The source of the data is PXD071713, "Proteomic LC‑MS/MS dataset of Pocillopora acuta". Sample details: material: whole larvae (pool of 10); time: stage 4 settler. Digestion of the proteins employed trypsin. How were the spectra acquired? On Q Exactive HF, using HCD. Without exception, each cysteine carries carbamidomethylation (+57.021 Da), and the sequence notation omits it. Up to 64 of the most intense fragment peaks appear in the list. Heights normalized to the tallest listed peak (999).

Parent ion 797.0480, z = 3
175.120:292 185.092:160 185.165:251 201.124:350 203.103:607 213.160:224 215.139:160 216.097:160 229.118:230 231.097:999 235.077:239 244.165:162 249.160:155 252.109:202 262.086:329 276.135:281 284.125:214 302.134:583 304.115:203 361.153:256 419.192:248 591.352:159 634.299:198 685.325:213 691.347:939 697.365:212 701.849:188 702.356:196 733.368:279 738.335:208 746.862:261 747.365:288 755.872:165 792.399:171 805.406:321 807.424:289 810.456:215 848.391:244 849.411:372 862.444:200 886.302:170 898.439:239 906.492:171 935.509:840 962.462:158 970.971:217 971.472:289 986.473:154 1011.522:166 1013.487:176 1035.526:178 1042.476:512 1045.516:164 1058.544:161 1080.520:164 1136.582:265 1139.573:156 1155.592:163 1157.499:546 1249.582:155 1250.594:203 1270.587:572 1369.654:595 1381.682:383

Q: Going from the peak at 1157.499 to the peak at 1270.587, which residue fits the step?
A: The spacing of 113.088 matches leucine or isoleucine (L/I), whose residue mass is 113.084.

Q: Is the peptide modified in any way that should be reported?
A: No.

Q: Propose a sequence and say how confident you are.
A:
1. TEAFGWNTIVIDGHDVEAVCR, probability 99%

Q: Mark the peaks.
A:
mz,ion
175.120,y1
203.103,a2
231.097,b2
276.135,internal AFG
284.125,b3-18
302.134,b3
634.299,y5
685.325,y12^2
733.368,y6
792.399,y14^2
848.391,y7
849.411,y15^2
962.462,y17-17^2
970.971,y17^2
971.472,y17^2+i
1042.476,y9
1157.499,y10
1270.587,y11
1369.654,y12

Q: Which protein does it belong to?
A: Transketolase (pdam_00003282, A0A3M6TIH2, Pocillopora damicornis), residues 207 to 227 (not unique: other genes encoding it, 1).

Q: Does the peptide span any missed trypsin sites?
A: Count: 0.

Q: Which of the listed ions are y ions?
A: y1, y5, y6, y7, y9, y10, y11, y12, y14, y15 and y17.